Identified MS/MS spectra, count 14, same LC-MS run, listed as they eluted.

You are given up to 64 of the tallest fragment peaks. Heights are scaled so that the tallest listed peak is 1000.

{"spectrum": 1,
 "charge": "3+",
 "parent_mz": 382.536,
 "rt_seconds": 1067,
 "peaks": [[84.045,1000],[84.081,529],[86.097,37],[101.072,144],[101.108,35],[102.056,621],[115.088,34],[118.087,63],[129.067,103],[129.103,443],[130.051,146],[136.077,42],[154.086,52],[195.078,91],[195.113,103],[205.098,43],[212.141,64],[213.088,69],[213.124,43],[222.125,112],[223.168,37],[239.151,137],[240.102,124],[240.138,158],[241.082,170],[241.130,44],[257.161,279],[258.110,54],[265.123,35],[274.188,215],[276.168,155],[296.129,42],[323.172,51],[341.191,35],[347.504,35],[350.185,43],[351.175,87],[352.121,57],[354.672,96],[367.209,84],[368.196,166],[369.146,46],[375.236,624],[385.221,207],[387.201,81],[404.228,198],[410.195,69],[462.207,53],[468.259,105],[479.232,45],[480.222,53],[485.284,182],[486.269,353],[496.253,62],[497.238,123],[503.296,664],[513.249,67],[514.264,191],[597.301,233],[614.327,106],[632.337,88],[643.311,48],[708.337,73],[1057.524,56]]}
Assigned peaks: 118.087 = y1 | 274.188 = y2 | 375.236 = y3 | 503.296 = y4 | 632.337 = y5 | 257.161 = b2 | 385.221 = b3 | 514.264 = b4 | 643.311 = b5 | 485.284 = y4-H2O | 486.269 = y4-NH3 | 614.327 = y5-H2O | 239.151 = b2-H2O | 240.138 = b2-NH3 | 367.209 = b3-H2O | 368.196 = b3-NH3 | 496.253 = b4-H2O | 497.238 = b4-NH3 | 101.108 = a1 | 84.045 = imm. E-H2O | 84.081 = imm. K-NH3 | 101.072 = imm. Q | 102.056 = imm. E
ID: KQQEEQTRV
Assignment confidence: 99%
Close rivals: none in contention
Mods: none
Elemental formula: C46H80N16O18
Monoisotopic mass: 1144.5836 Da
Cleavages seen: 7 of 8
Taxon: Homo sapiens

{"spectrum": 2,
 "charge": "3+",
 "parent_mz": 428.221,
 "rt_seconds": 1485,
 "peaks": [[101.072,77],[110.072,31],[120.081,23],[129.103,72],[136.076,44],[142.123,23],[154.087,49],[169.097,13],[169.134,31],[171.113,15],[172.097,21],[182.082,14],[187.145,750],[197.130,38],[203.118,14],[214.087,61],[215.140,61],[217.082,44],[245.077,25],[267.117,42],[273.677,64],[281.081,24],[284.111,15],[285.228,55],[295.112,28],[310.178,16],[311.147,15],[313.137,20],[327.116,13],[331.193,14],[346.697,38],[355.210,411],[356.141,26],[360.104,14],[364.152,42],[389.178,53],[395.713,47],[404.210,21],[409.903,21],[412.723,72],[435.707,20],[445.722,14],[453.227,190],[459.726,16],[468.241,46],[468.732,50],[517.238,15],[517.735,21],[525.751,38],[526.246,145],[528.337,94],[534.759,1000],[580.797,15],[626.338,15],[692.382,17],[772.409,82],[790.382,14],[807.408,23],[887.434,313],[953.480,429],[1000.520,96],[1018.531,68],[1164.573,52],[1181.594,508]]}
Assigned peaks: 182.082 = y1 | 310.178 = y2 | 355.210 = y5^2 | 412.723 = y6^2 | 953.480 = y7 | 534.759 = y8^2 | 1181.594 = y9 | 215.140 = b2 | 692.382 = y5-NH3 | 346.697 = y5-NH3^2 | 807.408 = y6-NH3 | 404.210 = y6-NH3^2 | 468.241 = y7-H2O^2 | 468.732 = y7-NH3^2 | 525.751 = y8-H2O^2 | 526.246 = y8-NH3^2 | 1164.573 = y9-NH3 | 197.130 = b2-H2O | 187.145 = a2 | 217.082 = internal-DE-CO | 245.077 = internal-DE | 360.104 = internal-DED | 528.337 = internal-SRRK | 136.076 = imm. Y
ID: TLDEDSRRKY
Assignment confidence: 99%
Close rivals: none in contention
Mods: none
Elemental formula: C53H87N17O20
Monoisotopic mass: 1281.6313 Da
Cleavages seen: 7 of 9
Taxon: Homo sapiens

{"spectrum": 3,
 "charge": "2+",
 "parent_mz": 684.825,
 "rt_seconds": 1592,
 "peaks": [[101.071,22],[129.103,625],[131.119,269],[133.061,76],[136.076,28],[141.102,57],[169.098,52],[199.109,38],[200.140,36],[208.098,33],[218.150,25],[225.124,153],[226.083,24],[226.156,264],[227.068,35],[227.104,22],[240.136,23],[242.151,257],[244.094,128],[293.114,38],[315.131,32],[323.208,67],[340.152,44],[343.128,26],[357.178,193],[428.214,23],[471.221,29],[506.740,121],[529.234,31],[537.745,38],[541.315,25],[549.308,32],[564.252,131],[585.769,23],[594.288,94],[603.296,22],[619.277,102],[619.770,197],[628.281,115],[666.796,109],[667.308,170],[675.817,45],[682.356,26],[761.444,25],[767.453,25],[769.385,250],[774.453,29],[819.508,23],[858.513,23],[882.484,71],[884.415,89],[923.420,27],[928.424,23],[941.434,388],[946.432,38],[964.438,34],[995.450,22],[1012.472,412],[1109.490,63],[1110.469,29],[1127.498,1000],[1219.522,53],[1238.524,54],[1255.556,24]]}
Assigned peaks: 682.356 = y5 | 769.385 = y6 | 884.415 = y7 | 941.434 = y8 | 471.221 = y8^2 | 1012.472 = y9 | 506.740 = y9^2 | 1127.498 = y10 | 564.252 = y10^2 | 1255.556 = y11 | 628.281 = y11^2 | 242.151 = b2 | 357.178 = b3 | 428.214 = b4 | 594.288 = b11^2 | 293.114 = y2-H2O | 923.420 = y8-H2O | 995.450 = y9-NH3 | 1109.490 = y10-H2O | 1110.469 = y10-NH3 | 1238.524 = y11-NH3 | 619.277 = y11-H2O^2 | 619.770 = y11-NH3^2 | 225.124 = b2-NH3 | 340.152 = b3-NH3 | 585.769 = b11-NH3^2 | 675.817 = precursor-H2O^2 | 244.094 = internal-QD | 315.131 = internal-QDA | 101.071 = imm. Q | 136.076 = imm. Y
ID: LQDAGDSSRKEY
Assignment confidence: 99%
Close rivals: none in contention
Mods: none
Elemental formula: C56H89N17O23
Monoisotopic mass: 1367.6317 Da
Cleavages seen: 8 of 11
Taxon: Homo sapiens

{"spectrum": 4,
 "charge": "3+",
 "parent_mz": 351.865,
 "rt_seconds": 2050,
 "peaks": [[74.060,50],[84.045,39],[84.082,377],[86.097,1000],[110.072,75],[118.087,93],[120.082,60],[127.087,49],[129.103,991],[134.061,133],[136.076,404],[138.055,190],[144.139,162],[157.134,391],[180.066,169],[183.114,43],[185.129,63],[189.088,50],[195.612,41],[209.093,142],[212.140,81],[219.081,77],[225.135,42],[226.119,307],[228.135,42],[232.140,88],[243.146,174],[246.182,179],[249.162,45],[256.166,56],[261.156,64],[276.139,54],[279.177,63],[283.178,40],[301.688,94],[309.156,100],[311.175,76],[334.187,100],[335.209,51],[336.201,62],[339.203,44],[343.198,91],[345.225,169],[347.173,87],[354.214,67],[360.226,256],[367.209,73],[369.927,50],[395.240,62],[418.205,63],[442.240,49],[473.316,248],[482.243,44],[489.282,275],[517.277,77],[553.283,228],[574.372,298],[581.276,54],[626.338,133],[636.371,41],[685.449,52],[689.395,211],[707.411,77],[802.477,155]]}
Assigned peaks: 118.087 = y1 | 246.182 = y2 | 360.226 = y3 | 473.316 = y4 | 636.371 = y5 | 707.411 = y6 | 354.214 = y6^2 | 219.081 = b2 | 347.173 = b3 | 581.276 = b5 | 343.198 = y3-NH3 | 283.178 = b3-CH4SO | 517.277 = b5-CH4SO | 553.283 = a5 | 84.082 = imm. K-NH3 | 86.097 = imm. L/I | 136.076 = imm. Y
ID: AM[+15.9949]KAYINKV
Assignment confidence: 99%
Close rivals: none in contention
Mods: oxidation on M2
Elemental formula: C47H80N12O13S
Monoisotopic mass: 1052.5689 Da
Cleavages seen: 7 of 8
Taxon: Homo sapiens

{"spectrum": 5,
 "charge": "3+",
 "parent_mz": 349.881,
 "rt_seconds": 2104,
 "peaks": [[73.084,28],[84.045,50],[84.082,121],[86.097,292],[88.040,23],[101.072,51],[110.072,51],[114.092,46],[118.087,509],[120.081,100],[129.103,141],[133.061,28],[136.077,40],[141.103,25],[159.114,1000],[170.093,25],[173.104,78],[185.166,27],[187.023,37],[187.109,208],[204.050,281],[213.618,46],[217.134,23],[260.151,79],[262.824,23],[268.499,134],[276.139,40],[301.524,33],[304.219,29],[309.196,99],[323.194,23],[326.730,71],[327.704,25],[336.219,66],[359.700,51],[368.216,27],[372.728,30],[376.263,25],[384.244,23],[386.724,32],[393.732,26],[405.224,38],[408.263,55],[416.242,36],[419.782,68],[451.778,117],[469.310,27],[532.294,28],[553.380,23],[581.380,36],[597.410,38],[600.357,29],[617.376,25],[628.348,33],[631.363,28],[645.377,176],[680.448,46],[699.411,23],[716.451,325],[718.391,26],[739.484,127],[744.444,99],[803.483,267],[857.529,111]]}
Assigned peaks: 118.087 = y1 | 187.109 = b2 | 718.391 = b6 | 359.700 = b6^2 | 416.242 = b7^2 | 159.114 = a2 | 532.294 = internal-M[+15.9949]KKQ | 84.045 = imm. Q-NH3 | 84.082 = imm. K-NH3 | 86.097 = imm. L/I | 101.072 = imm. Q
ID: SVM[+15.9949]KKQIVV
Assignment confidence: 95%
Close rivals: none in contention
Mods: oxidation on M3
Elemental formula: C46H86N12O13S
Monoisotopic mass: 1046.6158 Da
Cleavages seen: 4 of 8
Taxon: Homo sapiens

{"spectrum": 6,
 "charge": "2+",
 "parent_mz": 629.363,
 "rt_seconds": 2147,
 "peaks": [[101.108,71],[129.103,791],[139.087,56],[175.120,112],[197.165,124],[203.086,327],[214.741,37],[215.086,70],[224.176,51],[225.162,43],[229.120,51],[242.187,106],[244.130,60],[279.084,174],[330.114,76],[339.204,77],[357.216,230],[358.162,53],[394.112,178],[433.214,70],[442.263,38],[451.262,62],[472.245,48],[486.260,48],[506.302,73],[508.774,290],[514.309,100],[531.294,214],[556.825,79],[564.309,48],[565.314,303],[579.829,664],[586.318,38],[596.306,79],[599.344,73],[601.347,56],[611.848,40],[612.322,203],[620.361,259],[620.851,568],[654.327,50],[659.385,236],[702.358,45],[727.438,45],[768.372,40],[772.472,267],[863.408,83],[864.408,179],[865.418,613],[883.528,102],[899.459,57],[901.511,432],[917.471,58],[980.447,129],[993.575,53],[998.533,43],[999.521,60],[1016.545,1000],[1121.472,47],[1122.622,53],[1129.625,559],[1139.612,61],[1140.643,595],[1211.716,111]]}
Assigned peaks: 531.294 = y4 | 659.385 = y5 | 772.472 = y6 | 901.511 = y7 | 451.262 = y7^2 | 1016.545 = y8 | 508.774 = y8^2 | 1129.625 = y9 | 565.314 = y9^2 | 242.187 = b2 | 357.216 = b3 | 486.260 = b4 | 599.344 = b5 | 727.438 = b6 | 883.528 = b7 | 506.302 = b8^2 | 1140.643 = b9 | 229.120 = y2-H2O | 358.162 = y3-NH3 | 998.533 = y8-H2O | 999.521 = y8-NH3 | 224.176 = b2-H2O | 225.162 = b2-NH3 | 339.204 = b3-H2O | 993.575 = b8-H2O | 1122.622 = b9-H2O | 101.108 = a1 | 620.361 = precursor-H2O^2 | 620.851 = precursor-NH3^2
ID: KLDELKRQEV
Assignment confidence: 99%
Close rivals: none in contention
Mods: none
Elemental formula: C54H96N16O18
Monoisotopic mass: 1256.7089 Da
Cleavages seen: 9 of 9
Probably co-isolated: M[+15.9949]MDPNSTQRY (2+, m/z 629.77): 279.084 = b2 | 394.112 = b3 | 654.327 = y5 | 768.372 = y6 | 865.418 = y7 | 980.447 = y8

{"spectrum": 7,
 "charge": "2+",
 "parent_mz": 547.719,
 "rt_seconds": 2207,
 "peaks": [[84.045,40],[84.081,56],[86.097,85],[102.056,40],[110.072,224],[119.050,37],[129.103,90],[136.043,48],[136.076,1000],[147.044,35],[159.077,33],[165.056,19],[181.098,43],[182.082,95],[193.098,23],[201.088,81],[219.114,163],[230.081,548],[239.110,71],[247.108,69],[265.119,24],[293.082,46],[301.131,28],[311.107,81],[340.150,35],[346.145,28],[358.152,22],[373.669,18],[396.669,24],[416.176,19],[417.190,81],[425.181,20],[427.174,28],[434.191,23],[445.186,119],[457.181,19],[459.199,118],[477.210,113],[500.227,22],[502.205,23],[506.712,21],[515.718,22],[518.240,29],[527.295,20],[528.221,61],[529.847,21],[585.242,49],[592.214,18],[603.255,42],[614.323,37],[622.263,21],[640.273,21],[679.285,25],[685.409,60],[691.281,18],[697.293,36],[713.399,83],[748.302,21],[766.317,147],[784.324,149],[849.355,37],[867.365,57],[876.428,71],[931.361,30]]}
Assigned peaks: 182.082 = y1 | 340.150 = y3 | 477.210 = y4 | 239.110 = y4^2 | 640.273 = y5 | 697.293 = y6 | 784.324 = y7 | 931.361 = y8 | 311.107 = b2 | 457.181 = b8^2 | 459.199 = y4-H2O | 622.263 = y5-H2O | 679.285 = y6-H2O | 766.317 = y7-H2O | 867.365 = y8-CH4SO | 247.108 = b2-CH4SO | 691.281 = b6-CH4SO | 849.355 = b8-CH4SO | 515.718 = precursor-CH4SO^2 | 159.077 = internal-TG | 301.131 = internal-YH | 358.152 = internal-GYH | 445.186 = internal-SGYH | 110.072 = imm. H | 136.076 = imm. Y
ID: YM[+15.9949]SGYHTGY
Assignment confidence: 99%
Close rivals: none in contention
Mods: oxidation on M2
Elemental formula: C49H63N11O16S
Monoisotopic mass: 1093.4175 Da
Cleavages seen: 7 of 8
Taxon: Homo sapiens

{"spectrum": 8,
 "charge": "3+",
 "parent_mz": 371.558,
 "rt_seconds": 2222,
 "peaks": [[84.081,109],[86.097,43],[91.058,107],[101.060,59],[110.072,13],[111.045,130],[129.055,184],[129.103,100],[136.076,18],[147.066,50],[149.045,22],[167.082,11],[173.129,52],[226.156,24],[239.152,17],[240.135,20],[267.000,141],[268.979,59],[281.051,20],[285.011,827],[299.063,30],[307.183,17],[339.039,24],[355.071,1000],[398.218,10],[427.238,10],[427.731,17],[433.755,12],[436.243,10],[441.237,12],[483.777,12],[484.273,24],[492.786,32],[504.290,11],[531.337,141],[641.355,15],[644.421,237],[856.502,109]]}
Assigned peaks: 644.421 = y5 | 856.502 = y7 | 492.786 = y8^2 | 483.777 = y8-H2O^2 | 484.273 = y8-NH3^2 | 239.152 = b2-H2O | 240.135 = b2-NH3 | 84.081 = imm. K-NH3 | 86.097 = imm. L/I
ID: KQPDSRLRL
Assignment confidence: 90%
Close rivals: none in contention
Mods: none
Elemental formula: C47H85N17O14
Monoisotopic mass: 1111.6462 Da
Cleavages seen: 3 of 8
Taxon: Homo sapiens

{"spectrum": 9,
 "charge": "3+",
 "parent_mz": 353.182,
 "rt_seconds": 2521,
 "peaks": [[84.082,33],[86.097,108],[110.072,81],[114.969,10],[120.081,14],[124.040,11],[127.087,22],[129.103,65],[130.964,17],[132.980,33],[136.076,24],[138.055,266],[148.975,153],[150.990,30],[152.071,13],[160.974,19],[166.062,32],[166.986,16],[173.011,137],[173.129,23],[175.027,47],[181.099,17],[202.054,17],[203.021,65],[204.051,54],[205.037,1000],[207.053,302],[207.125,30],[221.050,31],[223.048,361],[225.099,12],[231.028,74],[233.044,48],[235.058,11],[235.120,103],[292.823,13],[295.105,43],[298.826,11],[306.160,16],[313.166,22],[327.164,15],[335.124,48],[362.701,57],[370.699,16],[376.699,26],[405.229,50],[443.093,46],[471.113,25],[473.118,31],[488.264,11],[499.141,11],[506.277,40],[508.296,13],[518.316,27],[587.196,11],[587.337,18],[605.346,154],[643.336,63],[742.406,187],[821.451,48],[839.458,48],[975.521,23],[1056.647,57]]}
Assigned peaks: 405.229 = y3 | 518.316 = y4 | 605.346 = y5 | 742.406 = y6 | 839.458 = y7 | 587.337 = y5-H2O | 362.701 = y6-H2O^2 | 821.451 = y7-H2O | 86.097 = imm. L/I | 110.072 = imm. H
ID: AM[+15.9949]PHSIMRV
Assignment confidence: 99%
Close rivals: none in contention
Mods: oxidation on M2
Elemental formula: C44H76N14O12S2
Monoisotopic mass: 1056.5209 Da
Cleavages seen: 5 of 8
Taxon: Homo sapiens

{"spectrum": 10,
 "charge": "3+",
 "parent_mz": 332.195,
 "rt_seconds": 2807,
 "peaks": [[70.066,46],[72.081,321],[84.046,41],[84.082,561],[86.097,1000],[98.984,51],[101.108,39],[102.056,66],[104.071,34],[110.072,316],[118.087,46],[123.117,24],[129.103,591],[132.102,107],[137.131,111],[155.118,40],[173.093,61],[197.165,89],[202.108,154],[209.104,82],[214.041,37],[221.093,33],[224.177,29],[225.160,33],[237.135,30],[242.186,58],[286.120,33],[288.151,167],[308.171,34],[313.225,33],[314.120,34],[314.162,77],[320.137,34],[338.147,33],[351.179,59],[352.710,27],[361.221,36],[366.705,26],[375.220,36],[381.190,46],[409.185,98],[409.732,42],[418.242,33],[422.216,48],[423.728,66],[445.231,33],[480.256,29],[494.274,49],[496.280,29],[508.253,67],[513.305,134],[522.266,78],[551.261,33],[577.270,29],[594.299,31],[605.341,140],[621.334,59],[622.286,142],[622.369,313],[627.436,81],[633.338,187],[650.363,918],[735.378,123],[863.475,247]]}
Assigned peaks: 132.102 = y1 | 242.186 = b2 | 313.225 = b3 | 513.305 = b5 | 650.363 = b6 | 375.220 = b7^2 | 863.475 = b8 | 735.378 = y7-H2O | 224.177 = b2-H2O | 225.160 = b2-NH3 | 496.280 = b5-NH3 | 633.338 = b6-NH3 | 366.705 = b7-NH3^2 | 423.728 = b8-NH3^2 | 101.108 = a1 | 622.369 = a6 | 209.104 = internal-AH | 237.135 = internal-HV | 308.171 = internal-AHV | 320.137 = internal-EAH-H2O | 338.147 = internal-EAH | 351.179 = internal-HVN | 409.185 = internal-AEAH | 422.216 = internal-AHVN | 72.081 = imm. V | 84.046 = imm. E-H2O | 84.082 = imm. K-NH3 | 86.097 = imm. L/I | 102.056 = imm. E | 110.072 = imm. H
ID: KLAEAHVNL
Assignment confidence: 99%
Close rivals: none in contention
Mods: none
Elemental formula: C44H75N13O13
Monoisotopic mass: 993.5607 Da
Cleavages seen: 6 of 8
Taxon: Homo sapiens

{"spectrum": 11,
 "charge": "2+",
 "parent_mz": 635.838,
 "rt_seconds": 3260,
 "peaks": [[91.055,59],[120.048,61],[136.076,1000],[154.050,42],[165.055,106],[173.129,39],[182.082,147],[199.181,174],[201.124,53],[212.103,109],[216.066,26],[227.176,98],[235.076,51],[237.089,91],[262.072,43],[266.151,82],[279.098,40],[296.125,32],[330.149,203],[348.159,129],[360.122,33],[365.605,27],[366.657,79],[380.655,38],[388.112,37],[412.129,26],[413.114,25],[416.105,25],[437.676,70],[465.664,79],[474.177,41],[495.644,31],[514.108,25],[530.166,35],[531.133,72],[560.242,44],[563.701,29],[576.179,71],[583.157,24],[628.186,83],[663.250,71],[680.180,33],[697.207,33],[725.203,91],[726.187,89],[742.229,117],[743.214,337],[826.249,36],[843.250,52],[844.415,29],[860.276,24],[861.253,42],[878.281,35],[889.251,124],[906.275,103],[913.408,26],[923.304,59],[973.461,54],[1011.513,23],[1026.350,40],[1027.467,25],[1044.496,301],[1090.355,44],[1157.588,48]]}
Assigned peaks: 844.415 = y7 | 973.461 = y8 | 1044.496 = y9 | 1157.588 = y10 | 227.176 = b2 | 1011.513 = b9 | 1027.467 = y9-NH3 | 199.181 = a2
ID: ILAEDRPSEQL
Assignment confidence: 90%
Close rivals: none in contention
Mods: none
Elemental formula: C54H91N15O20
Monoisotopic mass: 1269.6565 Da
Cleavages seen: 5 of 10
Taxon: Homo sapiens

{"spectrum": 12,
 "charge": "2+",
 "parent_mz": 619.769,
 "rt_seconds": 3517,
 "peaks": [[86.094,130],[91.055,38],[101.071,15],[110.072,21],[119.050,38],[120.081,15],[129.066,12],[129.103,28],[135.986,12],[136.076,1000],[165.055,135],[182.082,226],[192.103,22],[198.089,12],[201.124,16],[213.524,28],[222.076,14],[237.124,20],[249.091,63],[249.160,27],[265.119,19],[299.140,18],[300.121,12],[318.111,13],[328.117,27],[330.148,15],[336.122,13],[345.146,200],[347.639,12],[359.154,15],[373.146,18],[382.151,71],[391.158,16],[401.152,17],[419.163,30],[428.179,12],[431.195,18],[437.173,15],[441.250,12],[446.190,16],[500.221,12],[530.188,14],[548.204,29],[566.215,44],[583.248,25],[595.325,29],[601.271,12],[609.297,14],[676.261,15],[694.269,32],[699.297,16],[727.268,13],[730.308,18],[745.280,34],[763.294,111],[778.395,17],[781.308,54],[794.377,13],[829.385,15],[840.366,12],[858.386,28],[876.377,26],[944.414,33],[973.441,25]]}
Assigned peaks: 182.082 = y1 | 345.146 = y2 | 249.091 = b2 | 336.122 = b3 | 437.173 = b4 | 566.215 = b5 | 694.269 = b6 | 781.308 = b7 | 318.111 = b3-H2O | 419.163 = b4-H2O | 548.204 = b5-H2O | 676.261 = b6-H2O | 763.294 = b7-H2O | 876.377 = b8-H2O | 201.124 = internal-SL | 446.190 = internal-STEQ | 101.071 = imm. Q | 136.076 = imm. Y
ID: M[+15.9949]TSTEQSLYY
Assignment confidence: 99%
Close rivals: none in contention
Mods: oxidation on M1
Elemental formula: C53H79N11O21S
Monoisotopic mass: 1237.5173 Da
Cleavages seen: 8 of 9
Taxon: Homo sapiens

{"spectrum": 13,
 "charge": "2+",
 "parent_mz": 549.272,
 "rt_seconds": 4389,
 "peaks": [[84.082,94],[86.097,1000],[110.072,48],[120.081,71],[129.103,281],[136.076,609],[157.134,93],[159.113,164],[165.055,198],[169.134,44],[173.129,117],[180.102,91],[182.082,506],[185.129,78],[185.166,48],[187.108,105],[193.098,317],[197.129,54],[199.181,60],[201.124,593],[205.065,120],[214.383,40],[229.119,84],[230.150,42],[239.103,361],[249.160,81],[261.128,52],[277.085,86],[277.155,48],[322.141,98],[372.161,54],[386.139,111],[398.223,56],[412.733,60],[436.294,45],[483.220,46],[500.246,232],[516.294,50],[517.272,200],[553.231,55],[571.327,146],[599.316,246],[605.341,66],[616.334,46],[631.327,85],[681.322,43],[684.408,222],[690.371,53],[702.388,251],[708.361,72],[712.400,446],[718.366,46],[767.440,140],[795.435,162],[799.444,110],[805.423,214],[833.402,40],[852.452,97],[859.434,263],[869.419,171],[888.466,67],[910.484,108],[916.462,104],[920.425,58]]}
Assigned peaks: 182.082 = y1 | 239.103 = y2 | 386.139 = y3 | 869.419 = y7 | 229.119 = b2 | 500.246 = b4 | 599.316 = b5 | 712.400 = b6 | 859.434 = b7 | 916.462 = b8 | 322.141 = y3-CH4SO | 805.423 = y7-CH4SO | 483.220 = b4-NH3 | 795.435 = b7-CH4SO | 201.124 = a2 | 684.408 = a6 | 888.466 = a8 | 517.272 = precursor-CH4SO^2 | 205.065 = internal-M[+15.9949]G | 261.128 = internal-LM[+15.9949] | 516.294 = internal-RVLM[+15.9949] | 86.097 = imm. L/I | 136.076 = imm. Y
ID: DLDRVLM[+15.9949]GY
Assignment confidence: 99%
Close rivals: none in contention
Mods: oxidation on M7
Elemental formula: C47H76N12O16S
Monoisotopic mass: 1096.5223 Da
Cleavages seen: 6 of 8
Taxon: Homo sapiens

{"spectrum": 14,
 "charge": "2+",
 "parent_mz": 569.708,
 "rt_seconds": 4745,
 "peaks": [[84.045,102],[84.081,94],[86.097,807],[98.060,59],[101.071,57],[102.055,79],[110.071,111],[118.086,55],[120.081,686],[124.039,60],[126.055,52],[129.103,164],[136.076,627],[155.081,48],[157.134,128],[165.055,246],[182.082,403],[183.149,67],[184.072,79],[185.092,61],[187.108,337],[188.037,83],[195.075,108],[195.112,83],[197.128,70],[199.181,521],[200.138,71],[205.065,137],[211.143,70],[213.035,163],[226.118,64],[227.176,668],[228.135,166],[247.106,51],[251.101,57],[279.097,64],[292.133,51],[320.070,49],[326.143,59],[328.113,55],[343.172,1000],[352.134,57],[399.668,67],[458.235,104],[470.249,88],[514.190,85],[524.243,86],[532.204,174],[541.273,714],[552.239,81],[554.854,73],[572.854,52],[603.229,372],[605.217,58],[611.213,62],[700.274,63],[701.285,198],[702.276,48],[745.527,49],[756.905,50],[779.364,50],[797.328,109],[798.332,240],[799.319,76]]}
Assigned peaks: 182.082 = y1 | 328.113 = b3 | 532.204 = b5 | 279.097 = y2-H2O | 195.075 = b2-H2O | 514.190 = b5-H2O | 84.045 = a1 | 185.092 = a2 | 352.134 = internal-FGM[+15.9949] | 101.071 = imm. Q | 120.081 = imm. F | 136.076 = imm. Y
ID: [-17.0265]-QTDFGM[+15.9949]YDY
Assignment confidence: 90%
Close rivals: none in contention
Mods: cyclisation to pyroglutamate on the N-terminus and oxidation on M6
Elemental formula: C51H63N9O19S
Monoisotopic mass: 1137.3961 Da
Cleavages seen: 3 of 8

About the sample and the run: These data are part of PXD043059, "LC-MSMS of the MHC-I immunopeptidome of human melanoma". Sample source (organism): Homo sapiens. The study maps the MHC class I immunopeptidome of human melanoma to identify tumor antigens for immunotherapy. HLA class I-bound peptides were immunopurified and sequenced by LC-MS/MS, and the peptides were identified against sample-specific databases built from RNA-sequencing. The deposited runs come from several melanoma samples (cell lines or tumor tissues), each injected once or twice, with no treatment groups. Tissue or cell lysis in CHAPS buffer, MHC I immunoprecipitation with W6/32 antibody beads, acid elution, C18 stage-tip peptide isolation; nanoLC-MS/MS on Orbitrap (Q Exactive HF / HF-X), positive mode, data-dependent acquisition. The sample: extract: MHC class I immunoprecipitated peptides. The peptides were measured without protease digestion.